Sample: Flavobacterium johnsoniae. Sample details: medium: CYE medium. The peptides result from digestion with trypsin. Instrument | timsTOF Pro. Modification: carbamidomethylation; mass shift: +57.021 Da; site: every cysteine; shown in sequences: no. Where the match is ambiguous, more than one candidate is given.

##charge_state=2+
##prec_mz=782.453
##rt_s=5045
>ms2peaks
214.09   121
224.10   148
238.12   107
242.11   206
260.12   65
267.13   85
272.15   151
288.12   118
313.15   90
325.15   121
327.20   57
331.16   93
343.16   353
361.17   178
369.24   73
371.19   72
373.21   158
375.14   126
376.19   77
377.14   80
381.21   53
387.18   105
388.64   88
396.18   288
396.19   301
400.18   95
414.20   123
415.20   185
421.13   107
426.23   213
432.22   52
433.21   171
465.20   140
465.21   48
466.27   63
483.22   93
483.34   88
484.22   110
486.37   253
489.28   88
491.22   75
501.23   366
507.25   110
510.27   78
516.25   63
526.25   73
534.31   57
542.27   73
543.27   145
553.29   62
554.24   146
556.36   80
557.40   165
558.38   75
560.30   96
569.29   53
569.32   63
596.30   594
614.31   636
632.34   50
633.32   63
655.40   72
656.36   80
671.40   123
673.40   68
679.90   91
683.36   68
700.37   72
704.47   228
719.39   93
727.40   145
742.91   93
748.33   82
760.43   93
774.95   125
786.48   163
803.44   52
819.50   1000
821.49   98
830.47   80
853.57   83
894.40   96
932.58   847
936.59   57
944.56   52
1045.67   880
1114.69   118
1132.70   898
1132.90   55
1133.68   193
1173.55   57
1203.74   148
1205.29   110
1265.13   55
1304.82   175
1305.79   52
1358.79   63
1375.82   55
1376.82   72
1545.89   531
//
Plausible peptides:
#1 TSATASLLDFALLIK: firm, 99%
Formula: C72H122N16O22
Theoretical neutral mass: 1562.8920 Da
Intensity explained: 45%
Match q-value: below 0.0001
Observed mass: 1562.891 Da
Residues whose order the peaks leave open: T1-S2, L12-K15
Identified fragments: 242.11 = b3-H2O, 260.12 = b3, 331.16 = int(SATA), 343.16 = b4-H2O, 361.17 = b4, 376.19 = int(LDF), 414.20 = b5-H2O, 432.22 = b5, 486.37 = y4, 501.23 = b6-H2O, 557.40 = y5, 614.31 = b7-H2O, 679.90 = y13-NH3²⁺, 704.47 = y6, 727.40 = b8-H2O, 819.50 = y7, 932.58 = y8, 1045.67 = y9, 1114.69 = y10-H2O, 1132.70 = y10, 1203.74 = y11, 1358.79 = y13-NH3, 1375.82 = y13, 1376.82 = y13 M+1